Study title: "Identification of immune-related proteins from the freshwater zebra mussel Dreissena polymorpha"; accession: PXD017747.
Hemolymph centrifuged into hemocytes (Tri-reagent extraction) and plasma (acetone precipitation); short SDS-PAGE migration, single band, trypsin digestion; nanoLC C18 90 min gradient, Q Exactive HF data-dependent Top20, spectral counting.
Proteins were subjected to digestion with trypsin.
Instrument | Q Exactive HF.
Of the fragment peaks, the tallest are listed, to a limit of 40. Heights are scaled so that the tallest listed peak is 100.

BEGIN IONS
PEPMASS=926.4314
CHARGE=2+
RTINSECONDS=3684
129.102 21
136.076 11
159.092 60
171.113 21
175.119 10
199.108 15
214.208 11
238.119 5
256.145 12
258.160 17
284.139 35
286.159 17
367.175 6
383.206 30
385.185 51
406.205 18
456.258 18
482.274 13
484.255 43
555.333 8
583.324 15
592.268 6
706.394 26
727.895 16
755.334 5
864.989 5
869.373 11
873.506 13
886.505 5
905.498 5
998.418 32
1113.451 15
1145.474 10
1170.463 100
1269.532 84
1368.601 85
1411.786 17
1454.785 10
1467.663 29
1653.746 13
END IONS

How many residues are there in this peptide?
17 residues in total.

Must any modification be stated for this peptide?
No, none.

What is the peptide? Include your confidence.
TPWVVVGDENYGEGSSR
Certainty: 99%
Alternatives: none found

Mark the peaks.
1170.463 y11 | 1368.601 y13 | 1269.532 y12 | 159.092 immonium W | 385.185 b3 | 484.255 b4 | 284.139 PW internal | 998.418 y9 | 383.206 PWV internal | 1467.663 y14 | 171.113 a2 | 406.205 y4 | 456.258 a4 | 583.324 b5 | 1113.451 y10 | 199.108 b2 | 1653.746 y15 | 482.274 PWVV internal | 256.145 PW-CO internal | 869.373 y8 | 136.076 immonium Y | 175.119 y1 | 555.333 a5 | 592.268 y6 | 367.175 b3-H2O | 755.334 y7

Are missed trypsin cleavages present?
There are none.

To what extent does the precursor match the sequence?
Compared with the calculated m/z (926.4290), the error amounts to +2.6 ppm.

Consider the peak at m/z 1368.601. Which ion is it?
That peak, m/z 1368.601, is y13: the last 13 residues (VVGDENYGEGSSR), charge 1+.